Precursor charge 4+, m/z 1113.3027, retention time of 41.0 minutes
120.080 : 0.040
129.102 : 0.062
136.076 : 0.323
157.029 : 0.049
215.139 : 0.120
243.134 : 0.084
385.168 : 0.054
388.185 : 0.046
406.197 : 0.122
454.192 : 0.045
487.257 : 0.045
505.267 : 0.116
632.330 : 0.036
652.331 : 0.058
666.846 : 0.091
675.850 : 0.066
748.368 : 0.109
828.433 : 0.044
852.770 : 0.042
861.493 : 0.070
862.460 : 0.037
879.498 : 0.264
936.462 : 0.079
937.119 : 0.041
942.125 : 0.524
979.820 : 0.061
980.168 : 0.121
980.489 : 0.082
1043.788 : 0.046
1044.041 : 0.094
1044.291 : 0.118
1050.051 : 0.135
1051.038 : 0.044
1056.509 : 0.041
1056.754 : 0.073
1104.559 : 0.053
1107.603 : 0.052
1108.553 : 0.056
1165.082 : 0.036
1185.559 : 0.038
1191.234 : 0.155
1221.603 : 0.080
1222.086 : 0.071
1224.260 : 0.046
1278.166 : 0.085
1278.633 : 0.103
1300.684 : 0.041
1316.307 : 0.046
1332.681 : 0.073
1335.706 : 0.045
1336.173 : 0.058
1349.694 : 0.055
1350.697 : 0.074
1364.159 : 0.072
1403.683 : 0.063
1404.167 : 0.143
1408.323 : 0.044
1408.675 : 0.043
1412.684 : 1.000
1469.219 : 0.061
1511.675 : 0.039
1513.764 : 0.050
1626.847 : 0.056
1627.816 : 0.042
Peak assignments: y11 = 1300.68 | y18^2+ = 1050.05 | y21^2+ = 1221.60 | y22^2+ = 1278.17 | y24^2+ = 1364.16 | y25^2+ = 1412.68 | y25^3+ = 942.13 | y26^2+ = 1469.22 | y26^3+ = 979.82 | y32^3+ = 1191.23 | y33^3+ = 1224.26 | b2 = 243.13 | b3 = 406.20 | b4 = 505.27 | b5 = 652.33 | b7 = 879.50 | b11^2+ = 632.33 | b12 = 1350.70 | b12^2+ = 675.85 | b13 = 1513.76 | b14 = 1626.85 | b15^2+ = 862.46 | y25-H2O^2+ = 1403.68 | y25-NH3^2+ = 1404.17 | b3-H2O = 388.19 | b4-H2O = 487.26 | b7-H2O = 861.49 | b12-H2O = 1332.68 | b12-H2O^2+ = 666.85 | b13-H2O^2+ = 748.37 | a2 = 215.14 | internal-PGTE = 385.17 | imm. F = 120.08 | imm. Y = 136.08
Top candidate: EIYVFKVPGTESYLPGDINNDGKIDRNDLTSYINYTGLR
Conf.: fairly confident
Mods: none; Molecular formula: C199H305N51O65; Monoisotopic mass: 4449.2129 Da; Error: -7.0 ppm; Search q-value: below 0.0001; Protein's organism: Akkermansia muciniphila; Neutral mass: 4449.182 Da

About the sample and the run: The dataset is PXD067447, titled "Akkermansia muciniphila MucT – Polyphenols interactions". Source species: Akkermansia muciniphila ATCC BAA-835. Sample conditions: strain: MucT (ATCC BAA-835); material: cells; medium: basal medium; treatment: vehicle control; time: 12 h. Digested with trypsin. Mass spectrometer: Orbitrap Exploris 480. Fragmentation method: HCD.